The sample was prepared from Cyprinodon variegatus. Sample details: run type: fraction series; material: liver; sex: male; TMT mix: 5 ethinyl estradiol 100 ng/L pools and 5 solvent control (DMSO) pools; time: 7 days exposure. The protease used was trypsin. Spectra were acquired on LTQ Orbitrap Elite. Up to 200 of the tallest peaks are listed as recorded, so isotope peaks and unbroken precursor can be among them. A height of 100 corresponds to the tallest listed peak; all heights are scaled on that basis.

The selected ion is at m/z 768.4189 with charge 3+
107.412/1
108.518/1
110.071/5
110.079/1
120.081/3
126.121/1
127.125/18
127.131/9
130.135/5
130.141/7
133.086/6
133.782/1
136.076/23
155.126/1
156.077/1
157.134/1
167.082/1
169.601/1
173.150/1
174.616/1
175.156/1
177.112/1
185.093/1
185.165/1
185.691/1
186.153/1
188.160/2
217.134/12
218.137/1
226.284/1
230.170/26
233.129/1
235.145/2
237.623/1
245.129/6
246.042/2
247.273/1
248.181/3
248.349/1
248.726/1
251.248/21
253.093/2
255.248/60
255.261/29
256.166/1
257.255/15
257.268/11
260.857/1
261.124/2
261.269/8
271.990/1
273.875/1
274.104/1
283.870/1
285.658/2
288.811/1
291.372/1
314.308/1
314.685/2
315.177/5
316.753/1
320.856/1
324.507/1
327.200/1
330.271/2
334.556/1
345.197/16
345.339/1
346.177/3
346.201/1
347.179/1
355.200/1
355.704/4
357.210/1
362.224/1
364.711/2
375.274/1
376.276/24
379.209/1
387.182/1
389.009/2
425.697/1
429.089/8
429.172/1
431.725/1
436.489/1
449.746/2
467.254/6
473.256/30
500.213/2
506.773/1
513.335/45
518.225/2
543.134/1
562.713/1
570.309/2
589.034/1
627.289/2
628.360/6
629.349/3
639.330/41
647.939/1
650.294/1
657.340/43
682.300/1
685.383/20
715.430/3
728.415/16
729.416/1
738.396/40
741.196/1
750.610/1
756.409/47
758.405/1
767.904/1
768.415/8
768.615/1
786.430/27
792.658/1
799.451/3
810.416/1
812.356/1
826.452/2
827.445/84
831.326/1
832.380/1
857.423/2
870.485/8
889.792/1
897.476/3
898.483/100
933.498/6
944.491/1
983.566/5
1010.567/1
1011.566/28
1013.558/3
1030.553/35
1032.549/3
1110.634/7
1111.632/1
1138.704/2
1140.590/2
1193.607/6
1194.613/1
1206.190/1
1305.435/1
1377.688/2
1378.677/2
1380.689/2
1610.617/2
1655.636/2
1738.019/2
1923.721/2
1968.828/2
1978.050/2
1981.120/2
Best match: [TMT6plex]-DQPSVAAIVYPFTGDHK[TMT6plex], 0.99
Modified residues: a TMT 6/10/11-plex tag on the N-terminus and a TMT 6/10/11-plex tag on K17
Elemental formula: C100[13C]8H165N23[15N]2O30
Matched intensity: 73%
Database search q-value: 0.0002
Precursor neutral mass: 2302.235 Da
Fragment annotation:
898.483  b7
827.445  b6
756.409  b5
513.335  y2
657.340  b4
639.330  b4-H2O
738.396  b5-H2O
1030.553  y7
473.256  b2
1011.566  b8
786.430  y5
230.170  intact tag
376.276  y1
136.076  imm. Y
685.383  y4
127.125  reporter ion
345.197  b1
728.415  a5
217.134  internal PF-CO
127.131  reporter ion
870.485  a7
768.415  precursor(3+)
130.141  reporter ion
1110.634  b9
628.360  y3
467.254  y6(2+)
1193.607  y8
933.498  y6
245.129  internal PF
983.566  a8
130.135  reporter ion
110.071  imm. H
346.177  internal PFT
799.451  a6
629.349  a4
120.081  imm. F
314.685  y3(2+)
570.309  b3
261.124  internal YP
518.225  internal PFTGD
253.093  internal DH
167.082  internal PS-H2O
355.200  internal PSVA
810.416  b6-NH3
506.773  y7-H2O(2+)
256.166  internal AAI
233.129  internal YP-CO
185.093  internal PS
274.104  internal TGD
126.121  reporter ion
218.137  internal PF-CO iso1
1111.632  b9 iso1
347.179  internal PFT iso1
1194.613  y8 iso1
346.201  b1 iso1
729.416  a5 iso1